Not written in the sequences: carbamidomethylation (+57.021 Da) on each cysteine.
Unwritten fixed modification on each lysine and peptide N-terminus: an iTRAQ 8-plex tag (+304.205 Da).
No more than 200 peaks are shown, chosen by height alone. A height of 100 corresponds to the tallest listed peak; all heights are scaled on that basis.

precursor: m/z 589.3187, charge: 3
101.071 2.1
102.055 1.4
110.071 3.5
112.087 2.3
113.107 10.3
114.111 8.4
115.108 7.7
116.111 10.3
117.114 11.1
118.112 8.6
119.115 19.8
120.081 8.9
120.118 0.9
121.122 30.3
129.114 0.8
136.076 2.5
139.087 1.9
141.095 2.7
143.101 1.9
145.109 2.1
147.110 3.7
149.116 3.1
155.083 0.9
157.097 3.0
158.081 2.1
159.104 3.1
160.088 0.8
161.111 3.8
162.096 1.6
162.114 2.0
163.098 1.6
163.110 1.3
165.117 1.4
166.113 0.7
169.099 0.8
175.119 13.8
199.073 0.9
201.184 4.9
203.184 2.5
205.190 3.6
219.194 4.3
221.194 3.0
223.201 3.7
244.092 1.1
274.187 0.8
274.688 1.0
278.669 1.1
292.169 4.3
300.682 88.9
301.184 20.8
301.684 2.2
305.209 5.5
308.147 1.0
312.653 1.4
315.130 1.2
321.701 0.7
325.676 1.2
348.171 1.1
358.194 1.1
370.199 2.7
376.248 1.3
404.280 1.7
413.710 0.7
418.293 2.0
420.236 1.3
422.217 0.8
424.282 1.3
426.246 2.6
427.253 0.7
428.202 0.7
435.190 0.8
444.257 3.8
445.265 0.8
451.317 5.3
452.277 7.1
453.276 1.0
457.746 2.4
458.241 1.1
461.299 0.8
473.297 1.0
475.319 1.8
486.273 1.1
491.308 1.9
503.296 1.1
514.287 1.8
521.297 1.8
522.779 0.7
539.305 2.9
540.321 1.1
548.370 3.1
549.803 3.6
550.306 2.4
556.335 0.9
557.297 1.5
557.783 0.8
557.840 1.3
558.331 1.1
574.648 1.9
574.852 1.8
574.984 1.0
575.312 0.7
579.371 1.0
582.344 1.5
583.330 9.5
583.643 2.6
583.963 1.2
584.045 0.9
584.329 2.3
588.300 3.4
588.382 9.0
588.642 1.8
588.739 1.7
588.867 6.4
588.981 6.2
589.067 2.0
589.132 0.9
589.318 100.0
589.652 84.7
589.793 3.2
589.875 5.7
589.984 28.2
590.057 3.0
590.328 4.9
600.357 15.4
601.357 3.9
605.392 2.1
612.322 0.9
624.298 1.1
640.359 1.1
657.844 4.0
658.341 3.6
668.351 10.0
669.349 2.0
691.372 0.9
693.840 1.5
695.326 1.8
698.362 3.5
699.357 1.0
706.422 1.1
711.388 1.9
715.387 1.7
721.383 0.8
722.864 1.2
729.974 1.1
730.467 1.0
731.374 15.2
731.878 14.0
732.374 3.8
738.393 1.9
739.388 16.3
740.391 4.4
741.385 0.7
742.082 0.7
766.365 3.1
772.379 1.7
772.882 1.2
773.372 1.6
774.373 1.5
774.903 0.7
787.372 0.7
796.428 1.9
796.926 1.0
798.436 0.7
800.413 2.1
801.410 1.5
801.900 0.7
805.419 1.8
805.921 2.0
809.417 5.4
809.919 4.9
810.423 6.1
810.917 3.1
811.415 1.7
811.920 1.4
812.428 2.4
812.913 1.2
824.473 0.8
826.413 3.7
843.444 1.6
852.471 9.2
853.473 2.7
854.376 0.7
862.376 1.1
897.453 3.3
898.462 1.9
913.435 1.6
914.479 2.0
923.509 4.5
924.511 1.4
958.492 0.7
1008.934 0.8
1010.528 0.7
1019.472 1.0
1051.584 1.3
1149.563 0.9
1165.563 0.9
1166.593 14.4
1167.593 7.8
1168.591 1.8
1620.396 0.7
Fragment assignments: 451.317 = y1 | 548.370 = y2 | 274.688 = y2++ | 605.392 = y3 | 420.236 = b1 | 624.298 = b3 | 695.326 = b4 | 766.365 = b5 | 913.435 = b6 | 583.643 = precursor-NH3+++ | 589.318 = precursor+++ | 305.209 = intact tag | 113.107 = reporter ion | 114.111 = reporter ion | 115.108 = reporter ion | 116.111 = reporter ion | 117.114 = reporter ion | 118.112 = reporter ion | 119.115 = reporter ion | 120.118 = reporter ion | 121.122 = reporter ion | 589.652 = precursor+++ isotope | 589.984 = precursor+++ 2nd isotope
Peptide candidates:
#1 DGM[Oxidation]AAFFTGPK - good
Mods: oxidation on M3
Error: +0.7 ppm
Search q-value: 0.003
Organism: Phaeodactylum tricornutum
Measured neutral mass: 1764.934 Da
Stretches of unproven order: G2-M3, F7-T8

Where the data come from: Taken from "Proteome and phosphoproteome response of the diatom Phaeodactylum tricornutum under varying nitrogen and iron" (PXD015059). Species of origin: Phaeodactylum tricornutum. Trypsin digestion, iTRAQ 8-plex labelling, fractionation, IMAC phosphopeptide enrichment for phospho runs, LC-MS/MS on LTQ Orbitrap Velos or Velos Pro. Recorded for this sample: material: cells. Digestion of the proteins employed trypsin. Acquisition instrument: LTQ Orbitrap Velos.